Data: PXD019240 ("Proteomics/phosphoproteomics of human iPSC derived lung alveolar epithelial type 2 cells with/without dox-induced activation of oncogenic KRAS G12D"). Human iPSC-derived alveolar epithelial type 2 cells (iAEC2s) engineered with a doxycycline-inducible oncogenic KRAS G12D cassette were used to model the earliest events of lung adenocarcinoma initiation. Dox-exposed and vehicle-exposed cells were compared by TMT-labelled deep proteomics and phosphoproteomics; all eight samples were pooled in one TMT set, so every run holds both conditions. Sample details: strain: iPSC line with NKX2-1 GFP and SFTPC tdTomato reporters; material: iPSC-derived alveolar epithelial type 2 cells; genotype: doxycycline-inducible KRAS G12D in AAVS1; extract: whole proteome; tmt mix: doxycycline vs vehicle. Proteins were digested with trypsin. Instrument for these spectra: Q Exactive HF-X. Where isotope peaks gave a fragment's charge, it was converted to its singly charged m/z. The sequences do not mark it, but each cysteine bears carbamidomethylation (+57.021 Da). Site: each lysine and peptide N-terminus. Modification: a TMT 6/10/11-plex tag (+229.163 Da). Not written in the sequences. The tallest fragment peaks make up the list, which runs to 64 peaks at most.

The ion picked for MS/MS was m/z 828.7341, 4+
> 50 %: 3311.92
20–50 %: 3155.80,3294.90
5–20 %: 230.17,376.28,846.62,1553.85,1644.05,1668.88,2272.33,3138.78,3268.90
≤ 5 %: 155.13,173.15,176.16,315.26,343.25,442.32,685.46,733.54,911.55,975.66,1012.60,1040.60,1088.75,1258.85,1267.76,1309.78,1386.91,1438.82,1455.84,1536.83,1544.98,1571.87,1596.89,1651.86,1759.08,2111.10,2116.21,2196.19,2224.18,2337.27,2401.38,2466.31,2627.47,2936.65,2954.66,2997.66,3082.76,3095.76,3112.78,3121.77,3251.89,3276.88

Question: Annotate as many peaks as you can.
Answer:
376.28: y1
733.54: y2
846.62: y3
975.66: y4
1088.75: y5
1258.85: y7
1386.91: y9
1544.98: y11
1644.05: y12
1759.08: y13
2272.33: y17
2401.38: y18
2627.47: y20
343.25: b1
442.32: b2
685.46: b4
911.55: b6
1040.60: b7
1309.78: b9
1438.82: b10
1553.85: b11
1668.88: b12
2111.10: b18
2224.18: b19
2337.27: b20
2466.31: b21
2936.65: b23
1536.83: b11-NH3
1651.86: b12-NH3
315.26: a1
1012.60: a7
2196.19: a19
3311.92: prec
230.17: cleaved tag

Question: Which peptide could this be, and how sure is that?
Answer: IVSRPEELREDDVGTGAGLLEIKK
Probability: 99%

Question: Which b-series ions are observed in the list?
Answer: b1, b2, b4, b6, b7, b9, b10, b11, b12, b18, b19, b20, b21 and b23.

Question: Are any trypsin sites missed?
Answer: It contains 2, located after R9 and K23.

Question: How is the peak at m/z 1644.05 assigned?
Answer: m/z 1644.05 is y12: the last 12 residues (VGTGAGLLEIKK), charge 1+.

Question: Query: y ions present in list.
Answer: y1, y2, y3, y4, y5, y7, y9, y11, y12, y13, y17, y18 and y20.